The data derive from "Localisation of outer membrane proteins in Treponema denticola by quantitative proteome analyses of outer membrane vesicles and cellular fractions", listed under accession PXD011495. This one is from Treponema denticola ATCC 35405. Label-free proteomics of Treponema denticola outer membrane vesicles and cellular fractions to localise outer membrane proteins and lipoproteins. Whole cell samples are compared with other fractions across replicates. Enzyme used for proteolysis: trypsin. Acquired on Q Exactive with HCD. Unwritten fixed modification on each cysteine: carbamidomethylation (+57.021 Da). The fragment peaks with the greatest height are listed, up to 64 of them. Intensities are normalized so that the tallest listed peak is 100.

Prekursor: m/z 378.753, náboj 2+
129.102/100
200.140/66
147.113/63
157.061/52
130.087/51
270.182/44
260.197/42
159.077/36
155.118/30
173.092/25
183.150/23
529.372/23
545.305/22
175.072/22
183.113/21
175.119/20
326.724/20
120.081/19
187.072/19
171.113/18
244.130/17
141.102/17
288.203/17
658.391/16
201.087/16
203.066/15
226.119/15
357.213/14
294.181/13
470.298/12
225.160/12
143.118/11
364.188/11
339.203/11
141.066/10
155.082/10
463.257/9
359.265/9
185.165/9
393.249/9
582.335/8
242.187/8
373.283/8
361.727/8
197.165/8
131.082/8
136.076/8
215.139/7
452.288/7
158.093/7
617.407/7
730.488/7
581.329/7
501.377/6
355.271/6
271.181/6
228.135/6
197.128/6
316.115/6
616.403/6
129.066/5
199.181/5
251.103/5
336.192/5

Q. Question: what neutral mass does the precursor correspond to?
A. Mass (neutral) 755.491 Da, computed as (m/z − 1.00728) × 2.

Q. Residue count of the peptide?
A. 7 residues.

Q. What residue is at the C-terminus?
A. Residue: lysine (K).

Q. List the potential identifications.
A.
  NIGLVIK: very likely

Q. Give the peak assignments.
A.
129.102: y1-H2O
200.140: a2
147.113: y1
130.087: y1-NH3
270.182: internal GLV
260.197: y2
529.372: y5
359.265: y3
242.187: y2-H2O
228.135: b2